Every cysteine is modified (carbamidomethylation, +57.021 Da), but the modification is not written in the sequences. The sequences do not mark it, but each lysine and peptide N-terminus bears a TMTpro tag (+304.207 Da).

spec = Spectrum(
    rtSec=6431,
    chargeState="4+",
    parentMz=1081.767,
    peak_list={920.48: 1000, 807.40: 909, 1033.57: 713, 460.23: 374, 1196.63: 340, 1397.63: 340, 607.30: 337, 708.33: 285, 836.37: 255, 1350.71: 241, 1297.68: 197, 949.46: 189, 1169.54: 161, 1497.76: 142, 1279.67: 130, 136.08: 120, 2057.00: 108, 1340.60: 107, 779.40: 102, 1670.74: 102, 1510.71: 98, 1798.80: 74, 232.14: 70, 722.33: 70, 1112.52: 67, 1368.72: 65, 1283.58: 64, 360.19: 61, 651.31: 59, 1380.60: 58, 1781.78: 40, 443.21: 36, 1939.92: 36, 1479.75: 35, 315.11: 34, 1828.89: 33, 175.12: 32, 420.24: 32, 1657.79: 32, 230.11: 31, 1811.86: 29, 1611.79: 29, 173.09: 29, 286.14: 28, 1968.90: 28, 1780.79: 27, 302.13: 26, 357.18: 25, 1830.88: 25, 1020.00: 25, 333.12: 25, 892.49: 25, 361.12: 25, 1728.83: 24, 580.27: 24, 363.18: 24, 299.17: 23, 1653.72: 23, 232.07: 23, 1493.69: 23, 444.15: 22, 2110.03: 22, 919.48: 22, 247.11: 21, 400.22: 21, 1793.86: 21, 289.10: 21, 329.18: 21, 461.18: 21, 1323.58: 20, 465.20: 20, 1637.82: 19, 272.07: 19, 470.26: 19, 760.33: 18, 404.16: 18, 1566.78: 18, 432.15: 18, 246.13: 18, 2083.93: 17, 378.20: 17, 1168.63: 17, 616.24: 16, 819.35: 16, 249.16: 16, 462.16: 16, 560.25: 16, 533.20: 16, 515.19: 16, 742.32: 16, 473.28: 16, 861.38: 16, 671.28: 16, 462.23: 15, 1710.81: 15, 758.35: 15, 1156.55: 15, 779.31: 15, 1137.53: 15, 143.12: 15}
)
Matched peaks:
m/z 175.12: y1 +R
m/z 232.14: y2 +G
m/z 363.18: y3 +M
m/z 460.23: y4 +P
m/z 607.30: y5 +F
m/z 722.33: y6 +D
m/z 836.37: y7 +N
m/z 949.46: y8 +I
m/z 1112.52: y9 +Y
m/z 1169.54: y10 +G
m/z 1283.58: y11 +N
m/z 1340.60: y12 +G
m/z 1397.63: y13 +G
m/z 1510.71: y14 +L
m/z 1670.74: y15 +C
m/z 1798.80: y16 +Q
m/z 1968.90: y18 +GI
m/z 2083.93: y19 +D
m/z 420.24: b1 +D
m/z 580.27: b2 +C
m/z 651.31: b3 +A
m/z 708.33: b4 +G
m/z 807.40: b5 +V
m/z 920.48: b6 +I
m/z 1033.57: b7 +L
m/z 1196.63: b8 +Y
m/z 1297.68: b9 +T
m/z 1368.72: b10 +A
m/z 1497.76: b11 +E
m/z 1657.79: b12 +C
m/z 1728.83: b13 +A
m/z 2057.00: b16 +TQV
m/z 443.21: y4-17
m/z 819.35: y7-17
m/z 1323.58: y12-17
m/z 1380.60: y13-17
m/z 1493.69: y14-17
m/z 1653.72: y15-17
m/z 1780.79: y16-18
m/z 1781.78: y16-17
m/z 1279.67: b9-18
m/z 1350.71: b10-18
m/z 1479.75: b11-18
m/z 1710.81: b13-18
m/z 1811.86: b14-18
m/z 1939.92: b15-18
m/z 2110.03: b17-18
m/z 779.40: a5
m/z 892.49: a6
m/z 1168.63: a8
m/z 173.09: TA internal
m/z 230.11: TQ internal
m/z 232.07: CA internal
m/z 286.14: LDG internal
m/z 289.10: QC internal
m/z 299.17: QVA internal
m/z 302.13: TAE internal
m/z 315.11: CAT-18 internal
m/z 329.18: TQV internal
m/z 333.12: CAT internal
m/z 357.18: ALDG internal
m/z 360.19: LYT-18 internal
m/z 361.12: AEC internal
m/z 378.20: LYT internal
m/z 400.22: ATQV internal
m/z 432.15: AECA internal
m/z 461.18: CATQ internal
m/z 462.16: TAEC internal
m/z 465.20: YTAE internal
m/z 136.08: immonium Y
What it could be:
#1 DCAGVILYTAECATQVALDGIQCLGGNGYINDFPMGR | 0.99
Molecular formula: C179[13C]7H292N48[15N]2O60S4
Calculated mass: 4323.0393 Da
Explained intensity: 93%
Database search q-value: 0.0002
From protein: Isovaleryl-CoA dehydrogenase, mitochondrial (Ivd, P12007)
Precursor neutral mass: 4323.039 Da
Order taken from the database: T14-V16, A17-L18, G20-I21

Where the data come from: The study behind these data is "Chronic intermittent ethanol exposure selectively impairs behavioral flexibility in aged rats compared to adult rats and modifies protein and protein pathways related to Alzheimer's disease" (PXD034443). The material is from Rattus norvegicus. Proteolysis was carried out with trypsin. Analysis was carried out on Q Exactive HF.